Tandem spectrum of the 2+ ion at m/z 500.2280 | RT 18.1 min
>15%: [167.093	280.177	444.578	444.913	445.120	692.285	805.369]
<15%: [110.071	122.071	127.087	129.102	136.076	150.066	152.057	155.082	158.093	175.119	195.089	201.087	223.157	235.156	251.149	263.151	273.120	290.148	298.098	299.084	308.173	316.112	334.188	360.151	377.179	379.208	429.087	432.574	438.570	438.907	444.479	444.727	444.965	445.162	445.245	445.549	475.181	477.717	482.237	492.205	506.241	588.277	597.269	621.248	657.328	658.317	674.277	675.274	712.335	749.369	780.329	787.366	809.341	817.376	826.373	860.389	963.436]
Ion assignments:
167.093: a1
692.285: y6
280.177: a2
805.369: y7
175.119: y1
377.179: y3
110.071: imm(H)
308.173: b2
492.205: y4
621.248: y5
158.093: y1-NH3
475.181: y4-NH3
379.208: b3
201.087: int. AE
316.112: int. AED
674.277: y6-H2O
787.366: y7-H2O
290.148: y2
273.120: y2-NH3
360.151: y3-NH3
195.089: b1
Potential peptides:
#1 (+57.02)-HIAEDSDR [65%]
#2 H(+57.02)IAEDSDR [20%]
Source protein: Tropomyosin beta chain (TPM2, P07951); Observed mass: 998.441 Da

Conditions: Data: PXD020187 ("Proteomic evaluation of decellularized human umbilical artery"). The sample derives from Homo sapiens. Sample details: material: umbilical artery; treatment: native (not decellularized). Enzyme used for proteolysis: trypsin. Which instrument and fragmentation? LTQ and HCD.